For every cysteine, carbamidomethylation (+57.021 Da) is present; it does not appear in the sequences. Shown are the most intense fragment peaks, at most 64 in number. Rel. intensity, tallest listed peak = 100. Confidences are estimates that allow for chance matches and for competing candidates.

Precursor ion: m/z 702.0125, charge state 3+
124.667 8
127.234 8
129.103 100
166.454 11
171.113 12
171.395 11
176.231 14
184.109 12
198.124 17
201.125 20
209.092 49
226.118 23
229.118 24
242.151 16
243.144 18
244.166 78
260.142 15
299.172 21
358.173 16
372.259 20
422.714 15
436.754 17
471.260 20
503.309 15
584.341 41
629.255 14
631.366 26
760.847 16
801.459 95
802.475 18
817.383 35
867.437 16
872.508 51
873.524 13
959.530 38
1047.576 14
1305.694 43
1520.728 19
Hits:
* NKDIIDEDDSSAGLQMKPK (confidence 85%)
* NKDIIDEDDSSGALQMKPK (confidence 15%)
More than one sequence is compatible with the scan.
PTMs: none; Theoretical neutral mass: 2103.0154 Da; Precursor error: +0.1 ppm; Source protein: Chromodomain-helicase-DNA-binding protein Mi-2 homolog isoform X1 (LOC113504594, A0A7E5WPT3); Protein's organism: Trichoplusia ni; Observed mass: 2103.016 Da; Order not shown by the fragments: N1-K2, D6-S10, G13-L14, P18-K19
Interpreted peaks for the leading candidate: {"129.103": "y1-H2O", "171.113": "internal-GL", "201.125": "internal-DI-CO", "226.118": "b2-NH3", "229.118": "internal-DI", "242.151": "internal-LQ", "243.144": "b2", "244.166": "y2", "260.142": "internal-MK", "299.172": "internal-GLQ", "358.173": "b3", "372.259": "y3", "436.754": "y8 2+", "471.260": "b4", "503.309": "y4", "584.341": "b5", "631.366": "y5", "760.847": "y14 2+", "801.459": "y7", "817.383": "y15 2+", "872.508": "y8", "959.530": "y9"}

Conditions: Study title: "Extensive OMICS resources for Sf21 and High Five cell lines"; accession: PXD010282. The study covers Spodoptera frugiperda and Trichoplusia ni. Recorded for this sample: strain: High Five; material: cells; extract: tryptic peptides, high pH reversed-phase prefractionated; method: MaxQuant Andromeda peak list, HCD FTMS. The peptides come from proteins digested with trypsin. The software merged each recognised isotope cluster into one peak at charge 1.